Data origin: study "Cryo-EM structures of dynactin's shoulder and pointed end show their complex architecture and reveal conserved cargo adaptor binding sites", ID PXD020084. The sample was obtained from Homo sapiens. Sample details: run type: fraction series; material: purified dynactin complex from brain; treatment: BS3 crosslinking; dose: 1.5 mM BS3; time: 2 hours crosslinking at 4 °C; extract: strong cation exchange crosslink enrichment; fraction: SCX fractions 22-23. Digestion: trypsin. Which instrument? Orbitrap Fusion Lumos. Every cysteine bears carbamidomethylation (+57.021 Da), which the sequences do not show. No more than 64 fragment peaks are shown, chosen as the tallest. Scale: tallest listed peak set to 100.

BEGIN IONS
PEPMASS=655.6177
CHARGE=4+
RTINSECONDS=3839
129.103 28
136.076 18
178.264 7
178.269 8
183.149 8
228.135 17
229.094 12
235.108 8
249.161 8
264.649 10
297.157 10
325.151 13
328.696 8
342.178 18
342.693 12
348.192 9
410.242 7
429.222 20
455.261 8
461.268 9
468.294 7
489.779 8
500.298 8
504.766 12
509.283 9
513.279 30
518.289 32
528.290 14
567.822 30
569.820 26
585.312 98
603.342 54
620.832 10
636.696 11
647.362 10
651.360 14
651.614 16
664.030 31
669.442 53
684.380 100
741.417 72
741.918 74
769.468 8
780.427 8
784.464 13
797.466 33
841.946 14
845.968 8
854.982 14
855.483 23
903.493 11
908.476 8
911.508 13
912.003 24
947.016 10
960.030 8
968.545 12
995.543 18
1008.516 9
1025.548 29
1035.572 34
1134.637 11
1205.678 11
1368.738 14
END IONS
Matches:
- RSGAGVGVLNNLLYAVGGHDGPLVRK (prob. 99%)
Mods: none; Formula: C115H191N37O33; Mass error: +0.5 ppm; Explained intensity: 85%; Species: Homo sapiens
Assignments:
m/z 129.103: y(1)-H2O
m/z 136.076: immonium Y
m/z 228.135: LN internal
m/z 229.094: NN internal
m/z 235.108: YA internal
m/z 264.649: b(6)^2+
m/z 342.178: LNN internal
m/z 342.693: b(8)^2+
m/z 348.192: LYA internal
m/z 429.222: b(5)
m/z 455.261: LNNL internal
m/z 461.268: y(8)^2+
m/z 489.779: y(9)^2+
m/z 500.298: a(6)
m/z 504.766: b(11)-NH3^2+
m/z 509.283: y(10)-H2O^2+
m/z 513.279: b(11)^2+
m/z 518.289: y(10)^2+
m/z 528.290: b(6)
m/z 567.822: y(11)^2+
m/z 569.820: b(12)^2+
m/z 585.312: b(7)
m/z 603.342: y(12)^2+
m/z 651.360: prec-NH3^4+
m/z 651.614: prec-NH3^4+ iso1
m/z 669.442: y(6)
m/z 684.380: b(8)
m/z 741.417: y(14)^2+
m/z 741.918: y(14)^2+ iso1
m/z 769.468: a(9)
m/z 784.464: y(7)
m/z 797.466: b(9)
m/z 845.968: y(16)-H2O^2+
m/z 854.982: y(16)^2+
m/z 855.483: y(16)^2+ iso1
m/z 903.493: y(17)-NH3^2+
m/z 911.508: b(10)
m/z 912.003: y(17)^2+
m/z 960.030: y(18)-NH3^2+
m/z 968.545: y(18)^2+
m/z 1008.516: b(11)-NH3
m/z 1025.548: b(11)
m/z 1035.572: y(10)
m/z 1134.637: y(11)
m/z 1205.678: y(12)
m/z 1368.738: y(13)